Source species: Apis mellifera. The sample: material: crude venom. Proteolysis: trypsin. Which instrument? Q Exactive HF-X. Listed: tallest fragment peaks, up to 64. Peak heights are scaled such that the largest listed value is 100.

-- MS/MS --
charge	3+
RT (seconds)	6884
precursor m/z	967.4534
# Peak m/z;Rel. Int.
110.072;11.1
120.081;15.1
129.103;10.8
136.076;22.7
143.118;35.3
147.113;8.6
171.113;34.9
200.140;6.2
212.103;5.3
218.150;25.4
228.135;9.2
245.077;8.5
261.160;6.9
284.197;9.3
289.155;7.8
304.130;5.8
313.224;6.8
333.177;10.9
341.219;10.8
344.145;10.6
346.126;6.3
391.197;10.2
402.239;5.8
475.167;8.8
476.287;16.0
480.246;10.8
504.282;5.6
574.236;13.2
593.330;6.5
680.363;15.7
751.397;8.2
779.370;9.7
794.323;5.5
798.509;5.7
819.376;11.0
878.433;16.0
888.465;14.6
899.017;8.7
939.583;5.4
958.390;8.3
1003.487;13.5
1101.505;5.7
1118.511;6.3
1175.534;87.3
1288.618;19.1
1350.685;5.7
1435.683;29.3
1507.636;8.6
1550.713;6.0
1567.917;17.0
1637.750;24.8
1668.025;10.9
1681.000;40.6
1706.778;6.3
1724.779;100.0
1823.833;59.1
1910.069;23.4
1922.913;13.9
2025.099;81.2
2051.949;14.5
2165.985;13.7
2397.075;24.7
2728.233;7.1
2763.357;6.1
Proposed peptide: GILGYTEDEVVSSDFIGDDHASIFDAK
Certainty: 99%
PTMs: none; Calculated monoisotopic mass: 2899.3400 Da; Intensity explained: 69%; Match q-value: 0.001; Protein match: Glyceraldehyde-3-phosphate dehydrogenase (410122, A0A088AHC8); Species: Apis mellifera; Residues whose order the peaks leave open: G1-I2, T6-D8
Assigned peaks:
110.07: immonium H
120.08: immonium F
129.10: y_1-H2O+
136.08: immonium Y
143.12: a_2+
147.11: y_1+
171.11: b_2+
200.14: y_2-H2O+
218.15: y_2+
245.08: int. ED
261.16: int. FI
284.20: b_3+
313.22: a_4+
333.18: y_3+
341.22: b_4+
344.15: int. DEV
346.13: int. TED
475.17: int. TEDE
476.29: a_5+
480.25: y_4+
504.28: b_5+
593.33: y_5+
680.36: y_6+
751.40: y_7+
819.38: y_15++
888.47: y_8+
1003.49: y_9+
1118.51: y_10+
1175.53: y_11+
1288.62: y_12+
1435.68: y_13+
1550.71: y_14+
1637.75: y_15+
1706.78: y_16-H2O+
1724.78: y_16+
1823.83: y_17+
1922.91: y_18+
2051.95: y_19+
2397.08: y_22+